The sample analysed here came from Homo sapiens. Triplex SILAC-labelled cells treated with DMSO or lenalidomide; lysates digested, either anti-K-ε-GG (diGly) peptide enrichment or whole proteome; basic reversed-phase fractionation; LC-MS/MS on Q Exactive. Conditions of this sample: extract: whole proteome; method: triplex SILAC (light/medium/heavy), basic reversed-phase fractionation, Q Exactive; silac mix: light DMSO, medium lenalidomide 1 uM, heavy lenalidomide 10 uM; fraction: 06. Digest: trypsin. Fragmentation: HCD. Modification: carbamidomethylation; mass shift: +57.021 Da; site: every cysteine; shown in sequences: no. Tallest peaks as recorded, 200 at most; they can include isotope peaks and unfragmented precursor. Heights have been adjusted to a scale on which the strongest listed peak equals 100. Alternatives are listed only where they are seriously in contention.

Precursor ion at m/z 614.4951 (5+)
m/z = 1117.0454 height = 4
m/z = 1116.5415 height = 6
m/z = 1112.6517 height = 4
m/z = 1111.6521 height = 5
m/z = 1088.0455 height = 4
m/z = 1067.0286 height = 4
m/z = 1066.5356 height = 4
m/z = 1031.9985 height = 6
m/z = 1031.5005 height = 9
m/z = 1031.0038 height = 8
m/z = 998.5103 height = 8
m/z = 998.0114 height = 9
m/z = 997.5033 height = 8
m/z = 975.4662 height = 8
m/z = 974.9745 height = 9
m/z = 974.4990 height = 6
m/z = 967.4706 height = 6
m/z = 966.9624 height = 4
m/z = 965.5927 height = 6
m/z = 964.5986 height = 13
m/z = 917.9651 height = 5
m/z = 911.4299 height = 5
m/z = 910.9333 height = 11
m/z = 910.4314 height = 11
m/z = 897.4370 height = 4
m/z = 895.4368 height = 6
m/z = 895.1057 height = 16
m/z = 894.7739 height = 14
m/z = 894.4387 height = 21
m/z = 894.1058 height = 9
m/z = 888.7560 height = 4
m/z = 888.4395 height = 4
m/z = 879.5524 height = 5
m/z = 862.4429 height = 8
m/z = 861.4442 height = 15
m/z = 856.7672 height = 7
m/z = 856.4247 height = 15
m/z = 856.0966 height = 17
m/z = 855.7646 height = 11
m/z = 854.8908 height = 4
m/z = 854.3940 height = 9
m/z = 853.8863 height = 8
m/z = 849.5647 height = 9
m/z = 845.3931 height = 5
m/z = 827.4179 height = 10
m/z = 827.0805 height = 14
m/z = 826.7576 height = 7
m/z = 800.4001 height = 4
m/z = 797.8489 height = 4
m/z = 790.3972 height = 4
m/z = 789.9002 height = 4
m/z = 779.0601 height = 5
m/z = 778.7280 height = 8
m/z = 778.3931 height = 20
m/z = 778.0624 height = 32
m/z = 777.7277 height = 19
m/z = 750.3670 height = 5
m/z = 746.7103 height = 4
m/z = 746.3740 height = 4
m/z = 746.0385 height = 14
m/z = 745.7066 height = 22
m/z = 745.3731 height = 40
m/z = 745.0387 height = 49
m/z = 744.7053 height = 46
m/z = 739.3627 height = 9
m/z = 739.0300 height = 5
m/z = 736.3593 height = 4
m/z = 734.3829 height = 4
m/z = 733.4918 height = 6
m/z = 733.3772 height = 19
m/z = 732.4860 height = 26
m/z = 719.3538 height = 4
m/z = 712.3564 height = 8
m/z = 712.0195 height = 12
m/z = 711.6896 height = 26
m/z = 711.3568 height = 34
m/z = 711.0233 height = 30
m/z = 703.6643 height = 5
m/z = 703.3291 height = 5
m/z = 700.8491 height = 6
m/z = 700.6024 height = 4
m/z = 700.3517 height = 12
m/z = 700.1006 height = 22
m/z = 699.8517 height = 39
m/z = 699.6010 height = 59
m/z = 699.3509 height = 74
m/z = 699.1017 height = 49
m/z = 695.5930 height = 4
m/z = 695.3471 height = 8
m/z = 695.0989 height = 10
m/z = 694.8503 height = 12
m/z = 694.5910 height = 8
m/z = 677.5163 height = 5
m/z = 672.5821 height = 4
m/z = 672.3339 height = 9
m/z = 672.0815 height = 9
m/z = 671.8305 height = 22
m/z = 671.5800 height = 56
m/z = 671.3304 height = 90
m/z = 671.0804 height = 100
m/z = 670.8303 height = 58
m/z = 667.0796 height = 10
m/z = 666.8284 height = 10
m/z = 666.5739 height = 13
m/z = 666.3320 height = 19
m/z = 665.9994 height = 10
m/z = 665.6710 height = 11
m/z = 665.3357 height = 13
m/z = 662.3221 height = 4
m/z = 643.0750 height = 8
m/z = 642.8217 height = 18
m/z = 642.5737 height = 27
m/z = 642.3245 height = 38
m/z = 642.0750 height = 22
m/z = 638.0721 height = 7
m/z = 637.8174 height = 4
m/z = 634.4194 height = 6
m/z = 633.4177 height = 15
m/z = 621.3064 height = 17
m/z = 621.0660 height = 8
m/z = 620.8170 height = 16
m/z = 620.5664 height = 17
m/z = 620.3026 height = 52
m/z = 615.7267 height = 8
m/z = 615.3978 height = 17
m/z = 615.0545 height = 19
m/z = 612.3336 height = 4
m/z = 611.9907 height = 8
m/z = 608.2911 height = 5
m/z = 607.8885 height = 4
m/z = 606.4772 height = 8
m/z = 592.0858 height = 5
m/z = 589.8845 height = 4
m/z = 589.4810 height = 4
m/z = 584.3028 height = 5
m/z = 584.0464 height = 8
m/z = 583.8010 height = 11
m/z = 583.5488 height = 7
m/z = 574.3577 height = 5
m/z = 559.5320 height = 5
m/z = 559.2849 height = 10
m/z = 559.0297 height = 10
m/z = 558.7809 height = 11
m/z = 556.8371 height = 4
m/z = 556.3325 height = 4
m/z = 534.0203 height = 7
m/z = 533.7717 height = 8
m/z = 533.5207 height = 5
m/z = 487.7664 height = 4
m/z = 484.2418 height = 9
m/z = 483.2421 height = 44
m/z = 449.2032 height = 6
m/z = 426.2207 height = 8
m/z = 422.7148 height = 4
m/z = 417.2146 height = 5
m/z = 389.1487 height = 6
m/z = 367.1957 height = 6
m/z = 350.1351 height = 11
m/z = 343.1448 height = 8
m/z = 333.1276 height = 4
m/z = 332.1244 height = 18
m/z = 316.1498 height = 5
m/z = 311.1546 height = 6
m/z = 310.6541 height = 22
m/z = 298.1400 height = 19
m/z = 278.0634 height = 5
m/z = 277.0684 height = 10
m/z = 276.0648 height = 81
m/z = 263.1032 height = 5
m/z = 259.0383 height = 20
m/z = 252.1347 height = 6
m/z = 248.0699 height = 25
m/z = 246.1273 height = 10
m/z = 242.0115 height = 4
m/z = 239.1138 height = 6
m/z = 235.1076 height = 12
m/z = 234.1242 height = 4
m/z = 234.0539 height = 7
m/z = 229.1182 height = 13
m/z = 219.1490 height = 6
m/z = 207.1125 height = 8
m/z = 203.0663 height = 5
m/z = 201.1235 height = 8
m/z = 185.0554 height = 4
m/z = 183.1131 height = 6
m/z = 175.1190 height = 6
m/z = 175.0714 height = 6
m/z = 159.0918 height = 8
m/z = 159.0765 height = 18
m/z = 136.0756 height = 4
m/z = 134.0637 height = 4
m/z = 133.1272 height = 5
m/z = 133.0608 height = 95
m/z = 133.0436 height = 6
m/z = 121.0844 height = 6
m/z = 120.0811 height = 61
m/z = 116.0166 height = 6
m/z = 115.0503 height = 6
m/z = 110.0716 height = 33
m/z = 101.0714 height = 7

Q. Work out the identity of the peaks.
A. 101.0714 = immonium Q, 110.0716 = immonium H, 120.0811 = immonium F, 121.0844 = immonium F 13C, 133.0436 = immonium C(cam), 175.1190 = y1, 248.0699 = a2, 276.0648 = b2, 277.0684 = b2 13C, 298.1400 = int IDS-H2O, 310.6541 = y5^2, 311.1546 = y5^2 13C, 316.1498 = int IDS, 332.1244 = int DSF-H2O, 333.1276 = int DSF-H2O 13C, 350.1351 = int DSF, 367.1957 = y6^2, 389.1487 = b3, 422.7148 = y7-NH3^2, 426.2207 = y3, 449.2032 = int DSFV, 483.2421 = y4, 484.2418 = y4 13C, 487.7664 = y8^2, 611.9907 = y15^3, 620.3026 = y5, 665.3357 = y16^3, 665.6710 = y16^3 13C, 665.9994 = y16^3 13C2, 666.3320 = y16^3 13C3, 711.0233 = y17^3, 711.3568 = y17^3 13C, 711.6896 = y17^3 13C2, 712.0195 = y17^3 13C3, 744.7053 = y18^3, 745.0387 = y18^3 13C, 745.3731 = y18^3 13C2, 745.7066 = y18^3 13C3, 777.7277 = y19^3, 778.0624 = y19^3 13C, 778.3931 = y19^3 13C2, 778.7280 = y19^3 13C3, 789.9002 = y13^2, 790.3972 = y13^2 13C, 826.7576 = y20^3, 855.7646 = y21^3, 856.0966 = y21^3 13C, 856.4247 = y21^3 13C2, 861.4442 = y7, 862.4429 = y7 13C, 894.1058 = y22^3, 894.4387 = y22^3 13C, 894.7739 = y22^3 13C2, 895.1057 = y22^3 13C3, 997.5033 = y16^2, 998.0114 = y16^2 13C, 998.5103 = y16^2 13C2

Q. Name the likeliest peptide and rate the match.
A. DCIDSFVTHCVRPFCSLIQIHGHNR (prob. 99%)

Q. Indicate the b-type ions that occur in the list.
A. b2 and b3.

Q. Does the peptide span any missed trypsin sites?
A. None present.

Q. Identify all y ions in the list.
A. y1, y3, y4, y5, y6, y7, y8, y13, y15, y16, y17, y18, y19, y20, y21 and y22.